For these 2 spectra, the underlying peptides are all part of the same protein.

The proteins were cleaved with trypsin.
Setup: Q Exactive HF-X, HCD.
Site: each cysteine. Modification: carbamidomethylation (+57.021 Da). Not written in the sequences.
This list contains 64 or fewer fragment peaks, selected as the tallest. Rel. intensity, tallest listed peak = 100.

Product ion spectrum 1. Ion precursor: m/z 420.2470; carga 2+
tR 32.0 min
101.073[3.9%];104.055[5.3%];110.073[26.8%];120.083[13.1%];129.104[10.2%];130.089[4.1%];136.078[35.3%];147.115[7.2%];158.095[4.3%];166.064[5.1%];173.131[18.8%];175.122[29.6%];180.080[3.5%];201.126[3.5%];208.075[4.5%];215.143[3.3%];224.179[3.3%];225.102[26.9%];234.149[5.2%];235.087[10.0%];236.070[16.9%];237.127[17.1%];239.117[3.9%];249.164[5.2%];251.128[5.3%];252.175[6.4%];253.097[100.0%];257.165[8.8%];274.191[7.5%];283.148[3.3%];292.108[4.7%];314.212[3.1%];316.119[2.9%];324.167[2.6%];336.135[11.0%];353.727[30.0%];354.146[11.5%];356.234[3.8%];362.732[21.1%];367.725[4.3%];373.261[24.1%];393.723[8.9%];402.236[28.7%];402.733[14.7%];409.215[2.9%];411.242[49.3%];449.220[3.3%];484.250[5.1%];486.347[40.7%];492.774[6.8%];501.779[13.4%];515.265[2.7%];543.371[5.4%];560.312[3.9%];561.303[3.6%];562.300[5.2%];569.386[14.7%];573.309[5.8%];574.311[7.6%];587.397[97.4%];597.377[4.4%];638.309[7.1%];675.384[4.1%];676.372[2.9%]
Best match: DHTIVVR (prob. 99%)
Ion assignments:
- b2, 253.097
- y5, 587.397
- precursor-H2O++, 411.242
- y4, 486.347
- y6-H2O++, 353.727
- y1, 175.122
- a2, 225.102
- H immonium, 110.073
- y3, 373.261
- y6++, 362.732
- y5-H2O, 569.386
- b3, 354.146
- b3-H2O, 336.135
- b2-H2O, 235.087
- y2-NH3, 257.165
- y2, 274.191
- y1-NH3, 158.095
- int. HT, 239.117
- y3-NH3, 356.234
- int. TI, 215.143
- b4-H2O, 449.220
- int. TIV, 314.212

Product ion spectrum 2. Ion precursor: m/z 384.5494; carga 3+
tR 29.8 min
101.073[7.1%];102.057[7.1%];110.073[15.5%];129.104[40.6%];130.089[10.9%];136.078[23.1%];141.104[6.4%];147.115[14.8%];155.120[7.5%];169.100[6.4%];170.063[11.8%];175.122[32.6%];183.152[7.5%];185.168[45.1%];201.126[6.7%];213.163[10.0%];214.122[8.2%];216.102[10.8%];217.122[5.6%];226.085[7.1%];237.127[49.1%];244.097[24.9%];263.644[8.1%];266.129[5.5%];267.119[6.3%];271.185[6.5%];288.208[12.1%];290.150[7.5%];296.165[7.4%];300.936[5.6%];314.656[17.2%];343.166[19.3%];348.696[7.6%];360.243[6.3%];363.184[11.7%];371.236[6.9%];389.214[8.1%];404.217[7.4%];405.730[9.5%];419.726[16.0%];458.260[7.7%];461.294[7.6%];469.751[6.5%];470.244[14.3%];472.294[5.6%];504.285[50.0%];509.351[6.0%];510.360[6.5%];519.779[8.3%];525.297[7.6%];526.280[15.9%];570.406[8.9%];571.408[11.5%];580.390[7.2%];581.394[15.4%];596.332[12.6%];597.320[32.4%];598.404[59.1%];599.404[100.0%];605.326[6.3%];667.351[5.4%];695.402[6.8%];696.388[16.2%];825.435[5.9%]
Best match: IVNEVAHVN[Deamidated]R (prob. 99%)
Ion assignments:
- a2, 185.168
- y1, 175.122
- y5, 597.320
- int. VNE, 343.166
- y6, 696.388
- y4, 526.280
- H immonium, 110.073
- y8++, 470.244
- b2, 213.163
- y9++, 519.779
- y3, 389.214
- y4++, 263.644
- y6++, 348.696
- y2, 290.150
- y7-H2O++, 404.217
- E immonium, 102.057
- y7, 825.435

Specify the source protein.
GMP synthase [glutamine-hydrolyzing] (guaA, A0A1D2LS55, Brochothrix thermosphacta).

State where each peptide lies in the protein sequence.
DHTIVVR (453-459), IVNEVAHVNR (486-495).

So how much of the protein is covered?
Coverage: 17 of 511 residues, 3%.